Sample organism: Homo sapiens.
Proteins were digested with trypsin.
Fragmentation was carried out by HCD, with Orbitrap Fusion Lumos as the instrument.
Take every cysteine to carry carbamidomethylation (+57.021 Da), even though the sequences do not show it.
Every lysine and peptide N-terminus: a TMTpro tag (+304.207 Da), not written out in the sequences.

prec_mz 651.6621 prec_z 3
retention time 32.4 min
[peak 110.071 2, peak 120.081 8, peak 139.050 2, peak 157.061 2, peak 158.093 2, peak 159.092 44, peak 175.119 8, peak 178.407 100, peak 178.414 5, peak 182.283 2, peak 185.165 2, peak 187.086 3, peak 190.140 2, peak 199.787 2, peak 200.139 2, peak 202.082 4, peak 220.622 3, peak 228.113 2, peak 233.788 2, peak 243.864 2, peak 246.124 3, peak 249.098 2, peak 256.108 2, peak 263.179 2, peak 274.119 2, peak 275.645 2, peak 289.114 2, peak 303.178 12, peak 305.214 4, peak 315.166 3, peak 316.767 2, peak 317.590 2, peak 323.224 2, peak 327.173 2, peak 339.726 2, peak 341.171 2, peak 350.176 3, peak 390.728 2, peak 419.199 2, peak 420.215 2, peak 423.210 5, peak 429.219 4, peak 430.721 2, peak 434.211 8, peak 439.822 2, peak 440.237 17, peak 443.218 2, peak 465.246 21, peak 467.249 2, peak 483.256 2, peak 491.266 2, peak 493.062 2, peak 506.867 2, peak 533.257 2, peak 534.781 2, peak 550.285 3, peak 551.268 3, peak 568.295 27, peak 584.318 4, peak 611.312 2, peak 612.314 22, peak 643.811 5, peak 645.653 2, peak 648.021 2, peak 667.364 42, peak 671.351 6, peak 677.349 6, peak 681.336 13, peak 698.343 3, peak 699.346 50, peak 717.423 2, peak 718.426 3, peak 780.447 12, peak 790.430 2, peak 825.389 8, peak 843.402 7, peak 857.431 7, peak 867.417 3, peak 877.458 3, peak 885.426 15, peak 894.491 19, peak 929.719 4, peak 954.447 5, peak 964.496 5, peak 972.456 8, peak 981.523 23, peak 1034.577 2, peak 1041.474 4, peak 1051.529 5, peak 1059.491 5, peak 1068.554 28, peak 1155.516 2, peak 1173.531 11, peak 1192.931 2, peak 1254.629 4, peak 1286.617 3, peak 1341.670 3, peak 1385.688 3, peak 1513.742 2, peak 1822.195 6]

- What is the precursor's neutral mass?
  1951.964 Da. Working: subtract the proton mass 1.00728 from the m/z, then multiply by 3.

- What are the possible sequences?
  {"CFSWSSNLVQHQR": "99%"}

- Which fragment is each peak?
  110.071 → H immonium
120.081 → F immonium
158.093 → y1-NH3
159.092 → W immonium
175.119 → y1
202.082 → internal-SN
220.622 → y3++
246.124 → internal-SW-CO
256.108 → internal-SW-H2O
274.119 → internal-SW
289.114 → internal-SSN
303.178 → y2
305.214 → whole tag
315.166 → internal-SNL
390.728 → y6++
423.210 → y3-NH3
440.237 → y3
465.246 → b1
491.266 → y8++
534.781 → y9++
550.285 → y4-H2O
551.268 → y4-NH3
568.295 → y4
584.318 → a2
612.314 → b2
645.653 → precursor-H2O+++
667.364 → y5
671.351 → a3
681.336 → b3-H2O
699.346 → b3
780.447 → y6
857.431 → a4
867.417 → b4-H2O
877.458 → y7-NH3
885.426 → b4
894.491 → y7
954.447 → b5-H2O
964.496 → y8-NH3
972.456 → b5
981.523 → y8
1041.474 → b6-H2O
1051.529 → y9-NH3
1059.491 → b6
1068.554 → y9
1155.516 → b7-H2O
1173.531 → b7
1254.629 → y10
1286.617 → b8
1341.670 → y11
1385.688 → b9
1513.742 → b10